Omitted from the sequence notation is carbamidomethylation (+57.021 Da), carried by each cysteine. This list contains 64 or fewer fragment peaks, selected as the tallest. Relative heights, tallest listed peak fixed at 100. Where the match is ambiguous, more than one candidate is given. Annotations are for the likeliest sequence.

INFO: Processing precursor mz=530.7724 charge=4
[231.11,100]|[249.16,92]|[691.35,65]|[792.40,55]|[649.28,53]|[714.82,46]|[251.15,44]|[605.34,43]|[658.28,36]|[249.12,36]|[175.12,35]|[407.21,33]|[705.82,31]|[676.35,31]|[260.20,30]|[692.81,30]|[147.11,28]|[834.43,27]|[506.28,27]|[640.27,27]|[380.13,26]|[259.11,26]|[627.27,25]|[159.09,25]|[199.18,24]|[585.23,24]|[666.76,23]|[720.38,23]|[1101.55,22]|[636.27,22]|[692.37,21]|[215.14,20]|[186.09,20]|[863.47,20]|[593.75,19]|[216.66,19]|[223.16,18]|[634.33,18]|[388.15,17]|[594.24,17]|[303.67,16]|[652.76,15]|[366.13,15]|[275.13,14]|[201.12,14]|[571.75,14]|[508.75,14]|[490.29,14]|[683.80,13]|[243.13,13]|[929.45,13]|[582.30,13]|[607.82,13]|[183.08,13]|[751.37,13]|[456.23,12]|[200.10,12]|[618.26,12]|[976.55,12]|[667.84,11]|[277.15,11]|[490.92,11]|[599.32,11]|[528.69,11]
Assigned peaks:
m/z 175.12: y1
m/z 407.21: y3
m/z 506.28: y4
m/z 634.33: y5
m/z 691.35: y6
m/z 792.40: y7
m/z 1101.55: y10
m/z 607.82: y11^2
m/z 676.35: y12^2
m/z 456.23: y8-H2O^2
m/z 259.11: b2-H2O
m/z 388.15: b3-H2O
m/z 751.37: b6-H2O
m/z 249.12: a2
Candidate: EFELLHHLATHTGQVMTR
ID confidence: 99%
Molecular formula: C93H146N28O27S; Calculated monoisotopic mass: 2119.0633 Da; Precursor mass error: -1.3 ppm; Bonds covered: 9 of 17; Species: Streptococcus mutans; Precursor neutral mass: 2119.060 Da

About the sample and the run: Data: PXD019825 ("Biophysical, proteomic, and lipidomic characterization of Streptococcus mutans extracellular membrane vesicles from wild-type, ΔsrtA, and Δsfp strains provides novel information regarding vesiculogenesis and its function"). Material from Streptococcus mutans serotype C was analysed. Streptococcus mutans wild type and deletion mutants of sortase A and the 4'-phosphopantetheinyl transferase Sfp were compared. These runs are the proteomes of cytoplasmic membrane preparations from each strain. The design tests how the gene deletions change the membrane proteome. Sample conditions: material: cytoplasmic membrane; medium: Terleckyj defined medium; genotype: wild type. Digestion: trypsin. Acquisition instrument: Q Exactive HF.